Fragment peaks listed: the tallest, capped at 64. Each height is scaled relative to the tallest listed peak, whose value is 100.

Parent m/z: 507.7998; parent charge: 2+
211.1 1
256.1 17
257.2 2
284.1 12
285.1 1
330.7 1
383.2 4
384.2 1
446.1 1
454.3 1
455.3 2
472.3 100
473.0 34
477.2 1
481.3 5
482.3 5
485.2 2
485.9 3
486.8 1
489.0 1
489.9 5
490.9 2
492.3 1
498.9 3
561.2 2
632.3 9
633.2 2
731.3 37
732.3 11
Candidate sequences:
* (+57.02)-LIVADSIAR, 70%
Precursor neutral mass: 1013.585 Da
Peak annotations:
- y(7), 731.3
- a(2), 256.1
- b(2), 284.1
- y(7) 13C, 732.3
- y(6), 632.3
- b(3), 383.2
- precursor-H2O(2+), 498.9
- y(6) 13C, 633.2
- y(5), 561.2
- b(4), 454.3
- b(3) 13C, 384.2

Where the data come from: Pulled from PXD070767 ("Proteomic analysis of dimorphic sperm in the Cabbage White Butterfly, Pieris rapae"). In terms of species, the sample is from Pieris rapae rapae. Sample details: health: wild-caught adult male. Digested with trypsin. Fragmentation was carried out by CID, with Orbitrap Fusion Lumos as the instrument. MS2 resolution: low (0.5 m/z tolerance).